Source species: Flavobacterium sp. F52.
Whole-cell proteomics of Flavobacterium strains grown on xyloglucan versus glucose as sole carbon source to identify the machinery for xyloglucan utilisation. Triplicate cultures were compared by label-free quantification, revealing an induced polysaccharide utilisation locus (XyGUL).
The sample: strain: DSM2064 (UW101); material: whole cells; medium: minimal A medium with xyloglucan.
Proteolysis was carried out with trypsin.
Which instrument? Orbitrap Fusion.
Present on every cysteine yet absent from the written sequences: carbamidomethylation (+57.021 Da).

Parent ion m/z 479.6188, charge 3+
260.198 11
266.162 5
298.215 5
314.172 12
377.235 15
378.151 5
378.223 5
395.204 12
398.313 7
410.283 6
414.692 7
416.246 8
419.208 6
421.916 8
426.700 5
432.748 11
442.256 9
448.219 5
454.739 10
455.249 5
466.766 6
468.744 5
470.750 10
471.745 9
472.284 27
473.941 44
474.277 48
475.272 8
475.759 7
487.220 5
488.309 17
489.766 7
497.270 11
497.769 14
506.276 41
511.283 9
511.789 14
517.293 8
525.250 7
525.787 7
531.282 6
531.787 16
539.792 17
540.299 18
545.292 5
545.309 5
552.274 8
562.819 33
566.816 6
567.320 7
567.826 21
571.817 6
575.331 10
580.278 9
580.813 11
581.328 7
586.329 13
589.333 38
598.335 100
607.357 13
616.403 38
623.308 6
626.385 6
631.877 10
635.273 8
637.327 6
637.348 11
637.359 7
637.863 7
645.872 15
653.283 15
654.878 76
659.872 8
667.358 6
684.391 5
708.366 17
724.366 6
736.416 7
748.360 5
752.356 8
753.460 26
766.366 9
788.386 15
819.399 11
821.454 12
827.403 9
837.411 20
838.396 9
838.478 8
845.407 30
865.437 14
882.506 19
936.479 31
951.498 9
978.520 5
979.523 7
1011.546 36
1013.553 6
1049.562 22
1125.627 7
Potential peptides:
#1 KIAIEEHKEVIK	99%
Chemical formula: C65H113N17O19
Mass error: -3.7 ppm
Matched intensity: 51%
Bond coverage: 11 of 11
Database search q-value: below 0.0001
Precursor neutral mass: 1435.835 Da
What each peak is: 260.198 -> y2 | 266.162 -> int HK | 298.215 -> int IAI | 314.172 -> int AIE | 377.235 -> y6(2+) | 395.204 -> int EHK | 432.748 -> y7-H2O(2+) | 466.766 -> b8-NH3(2+) | 473.941 -> p-NH3(3+) | 474.277 -> p-NH3(3+) 13C | 475.272 -> b8(2+) | 488.309 -> y4 | 497.270 -> y8-H2O(2+) | 497.769 -> y8-NH3(2+) | 506.276 -> y8(2+) | 531.282 -> b9-NH3(2+) | 539.792 -> b9(2+) | 562.819 -> y9(2+) | 580.813 -> b10-NH3(2+) | 589.333 -> b10(2+) | 598.335 -> y10(2+) | 616.403 -> y5 | 637.359 -> b11-NH3(2+) | 637.863 -> b11-NH3(2+) 13C | 645.872 -> b11(2+) | 654.878 -> y11(2+) | 667.358 -> b6-NH3 | 684.391 -> b6 | 753.460 -> y6 | 821.454 -> b7 | 882.506 -> y7 | 1011.546 -> y8
Probably mixed in: IGSDNPVTR, 2+, precursor 479.75. Ions: 472.284 -> y4 | 586.329 -> y5 | 788.386 -> y7 | 845.407 -> y8